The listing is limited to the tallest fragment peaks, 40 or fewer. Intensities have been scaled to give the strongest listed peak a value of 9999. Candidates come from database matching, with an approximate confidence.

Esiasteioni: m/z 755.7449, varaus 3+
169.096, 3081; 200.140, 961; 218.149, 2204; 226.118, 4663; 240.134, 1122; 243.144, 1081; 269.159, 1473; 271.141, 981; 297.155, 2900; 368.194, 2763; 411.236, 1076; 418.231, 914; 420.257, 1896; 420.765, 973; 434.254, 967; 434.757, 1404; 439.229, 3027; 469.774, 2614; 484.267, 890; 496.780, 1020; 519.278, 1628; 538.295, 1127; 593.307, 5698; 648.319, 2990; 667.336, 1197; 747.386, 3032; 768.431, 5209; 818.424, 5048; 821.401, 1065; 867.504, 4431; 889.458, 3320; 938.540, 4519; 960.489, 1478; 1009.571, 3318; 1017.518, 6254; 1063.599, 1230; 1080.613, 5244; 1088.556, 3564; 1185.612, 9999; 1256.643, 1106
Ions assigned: 1185.612 y13; 1017.518 y11; 593.307 y13²⁺; 1080.613 b12; 768.431 b8; 818.424 y8; 226.118 PAG internal; 938.540 b10; 867.504 b9; 1088.556 y12; 889.458 y9; 1009.571 b11; 169.096 AP internal; 747.386 y7; 439.229 PAGAAA internal; 648.319 y6; 297.155 APAG internal; 368.194 PAGAA internal; 469.774 b10²⁺; 218.149 y2; 519.278 y5; 960.489 y10; 1063.599 b12-NH3; 240.134 AAP internal; 1256.643 y14; 496.780 b11-NH3²⁺; 271.141 GGGV internal; 434.254 b9²⁺; 200.140 y2-H2O; 418.231 y4
Peptide: KLQNIGGGVAAAPAGAAAVETAEAK
Certainty: high
Monoisotopic mass: 2264.2125 Da | Precursor error: +0.2 ppm | Matched intensity: 89% | Backbone bonds with an ion: 15 of 24 | Order taken from the database: K1-G8, A22-E23, A24-K25

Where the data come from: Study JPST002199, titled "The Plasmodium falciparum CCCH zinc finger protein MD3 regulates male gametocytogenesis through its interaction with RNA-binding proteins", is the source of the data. Sample details: organism: Plasmodium falciparum. The peptides come from proteins digested with trypsin. Method used for fragmentation: HCD.